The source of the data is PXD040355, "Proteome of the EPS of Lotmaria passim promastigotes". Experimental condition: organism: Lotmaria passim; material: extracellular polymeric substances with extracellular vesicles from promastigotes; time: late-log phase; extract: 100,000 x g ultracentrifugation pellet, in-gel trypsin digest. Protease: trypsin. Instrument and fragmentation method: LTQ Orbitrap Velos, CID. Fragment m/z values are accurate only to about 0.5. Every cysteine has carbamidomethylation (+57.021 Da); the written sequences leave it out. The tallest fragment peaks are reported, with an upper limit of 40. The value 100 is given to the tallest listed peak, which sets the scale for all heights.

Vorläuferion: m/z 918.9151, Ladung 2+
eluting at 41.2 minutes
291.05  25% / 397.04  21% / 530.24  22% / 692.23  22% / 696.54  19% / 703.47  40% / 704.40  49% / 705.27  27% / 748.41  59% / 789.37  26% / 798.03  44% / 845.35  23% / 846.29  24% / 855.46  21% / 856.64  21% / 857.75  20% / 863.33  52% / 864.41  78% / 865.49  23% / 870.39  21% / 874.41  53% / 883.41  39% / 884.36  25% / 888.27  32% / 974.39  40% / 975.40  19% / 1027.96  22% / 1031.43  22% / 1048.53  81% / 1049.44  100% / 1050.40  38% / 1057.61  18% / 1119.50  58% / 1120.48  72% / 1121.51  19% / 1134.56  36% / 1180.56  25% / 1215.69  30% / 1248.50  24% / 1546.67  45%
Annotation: y3 +GSK 291.05; y7 703.47; y8 +C 863.33; y10 +GQ 1048.53; y11 +A 1119.50; y12 +Q(+0.98) 1248.50; y14^2+ +SC 748.41; y15^2+ +V 798.03; b7 789.37; b8 +G 846.29; b9 +Q 974.39; b10 +C 1134.56; b14 1546.67; y10-NH3 1031.43; y8-H2O or y16-H2O^2+ 845.35; b9 isotope 975.40
Ranking:
1) EIVSCQ(+0.98)AGQCGNQIGSK, probability 90%
2) EIVSCQAGQ(+0.98)CGNQIGSK, probability 5%
Theoretical neutral mass: 1835.8142 Da
Precursor neutral mass: 1835.816 Da